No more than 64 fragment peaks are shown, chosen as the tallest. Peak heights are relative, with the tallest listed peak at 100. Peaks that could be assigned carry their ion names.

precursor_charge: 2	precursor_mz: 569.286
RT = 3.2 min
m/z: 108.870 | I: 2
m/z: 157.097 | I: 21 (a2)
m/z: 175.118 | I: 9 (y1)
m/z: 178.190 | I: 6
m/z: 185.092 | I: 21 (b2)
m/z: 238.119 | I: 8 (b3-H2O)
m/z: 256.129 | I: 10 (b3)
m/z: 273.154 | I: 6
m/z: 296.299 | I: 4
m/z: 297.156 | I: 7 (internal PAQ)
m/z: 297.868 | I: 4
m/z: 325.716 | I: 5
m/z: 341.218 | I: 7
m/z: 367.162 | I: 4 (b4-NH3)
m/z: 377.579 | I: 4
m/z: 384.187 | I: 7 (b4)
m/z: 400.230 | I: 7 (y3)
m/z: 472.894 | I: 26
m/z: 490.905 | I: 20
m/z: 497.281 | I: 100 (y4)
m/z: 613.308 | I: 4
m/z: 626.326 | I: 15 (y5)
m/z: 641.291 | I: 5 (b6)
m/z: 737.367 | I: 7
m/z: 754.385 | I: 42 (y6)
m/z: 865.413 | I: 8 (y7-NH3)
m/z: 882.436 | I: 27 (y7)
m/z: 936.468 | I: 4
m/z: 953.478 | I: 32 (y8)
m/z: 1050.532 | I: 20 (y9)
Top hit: SPAQQEPPQR
Estimated probability: 99%
Calculated mass: 1136.5574 Da
Matched intensity: 77%
Bonds covered: 8 of 9

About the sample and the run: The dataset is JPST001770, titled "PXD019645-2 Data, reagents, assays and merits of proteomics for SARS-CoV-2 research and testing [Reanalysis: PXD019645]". enzyme=trypsin. MS used: Orbitrap Fusion Lumos.